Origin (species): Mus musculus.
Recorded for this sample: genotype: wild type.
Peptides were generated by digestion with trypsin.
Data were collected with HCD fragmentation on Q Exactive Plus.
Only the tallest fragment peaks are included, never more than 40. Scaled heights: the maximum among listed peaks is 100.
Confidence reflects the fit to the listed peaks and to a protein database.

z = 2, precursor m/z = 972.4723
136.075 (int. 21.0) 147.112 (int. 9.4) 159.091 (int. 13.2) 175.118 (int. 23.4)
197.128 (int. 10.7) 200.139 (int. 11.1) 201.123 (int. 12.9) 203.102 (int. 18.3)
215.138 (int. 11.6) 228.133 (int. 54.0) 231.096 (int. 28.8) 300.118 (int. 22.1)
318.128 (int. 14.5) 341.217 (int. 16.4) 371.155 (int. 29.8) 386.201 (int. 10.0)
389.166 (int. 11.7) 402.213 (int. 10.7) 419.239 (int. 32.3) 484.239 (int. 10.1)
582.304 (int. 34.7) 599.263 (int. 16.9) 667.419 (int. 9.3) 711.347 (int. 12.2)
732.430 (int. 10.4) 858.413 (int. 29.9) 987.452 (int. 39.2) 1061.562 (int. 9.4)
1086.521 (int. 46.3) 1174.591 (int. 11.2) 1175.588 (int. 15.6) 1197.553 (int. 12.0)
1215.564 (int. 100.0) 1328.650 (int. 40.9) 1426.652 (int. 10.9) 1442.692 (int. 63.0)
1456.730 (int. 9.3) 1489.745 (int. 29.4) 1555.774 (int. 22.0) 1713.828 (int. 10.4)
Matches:
- TESALNIEVEFEYPFR, 0.99
PTMs: none
Elemental formula: C89H130N20O29
Calculated monoisotopic mass: 1942.9313 Da
Matched intensity: 82%
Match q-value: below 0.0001
Source protein: Synaptophysin (Syp, Q62277)
Protein positions: 61-76
Species: Mus musculus
Order not fixed by the main ion series: T1-E2, P14-F15
Marked peaks: y9 at 1215.564; y11 at 1442.692; LN internal at 228.133; b10 at 1086.521; y10 at 1328.650; y7 at 987.452; y4 at 582.304; y3 at 419.239; b8 at 858.413; b4-H2O at 371.155; b2 at 231.096; y1 at 175.118; b3-H2O at 300.118; y12 at 1555.774; imm. Y at 136.075; a2 at 203.102; b6-NH3 at 599.263; LNI internal at 341.217; b3 at 318.128; y5 at 711.347; y9-H2O at 1197.553; b4 at 389.166; LN-CO internal at 200.139; y3-NH3 at 402.213; y14 at 1713.828; b5-H2O at 484.239; SALN internal at 386.201